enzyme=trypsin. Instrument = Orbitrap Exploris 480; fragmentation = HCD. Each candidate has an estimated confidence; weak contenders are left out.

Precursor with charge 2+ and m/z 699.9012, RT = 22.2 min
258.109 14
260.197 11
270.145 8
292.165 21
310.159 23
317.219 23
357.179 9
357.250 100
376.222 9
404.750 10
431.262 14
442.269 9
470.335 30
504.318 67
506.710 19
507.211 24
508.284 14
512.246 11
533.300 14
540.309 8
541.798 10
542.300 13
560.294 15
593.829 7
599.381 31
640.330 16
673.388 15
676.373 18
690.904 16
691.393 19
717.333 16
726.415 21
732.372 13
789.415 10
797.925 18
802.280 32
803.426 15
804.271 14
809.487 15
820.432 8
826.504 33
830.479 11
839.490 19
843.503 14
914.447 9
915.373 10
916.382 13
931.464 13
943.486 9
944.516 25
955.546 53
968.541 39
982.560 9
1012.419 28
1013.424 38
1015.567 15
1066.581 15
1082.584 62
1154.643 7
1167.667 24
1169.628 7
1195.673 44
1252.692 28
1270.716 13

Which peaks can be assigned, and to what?
y3 at 317.22 | internal IEN at 357.18 | y4 at 431.26 | b9 2+ at 541.80 | b9 2+ isotope at 542.30 | y10 2+ at 593.83 | y6 at 673.39 | precursor-NH3 2+ at 691.39 | b6 at 726.42 | b8 at 968.54 | b9 at 1082.58 | a10 at 1167.67 | b10 at 1195.67 | b11 at 1252.69

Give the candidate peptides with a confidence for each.
VILREDIENLGK
ID confidence: almost certain, 99%
Also possible: none found

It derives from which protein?
Large ribosomal subunit protein bL9 (rplI, Q1D289), residues 3 to 14.

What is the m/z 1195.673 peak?
mz=1195.673; ion=b10; description=the first 10 residues (VILREDIENL), charge 1+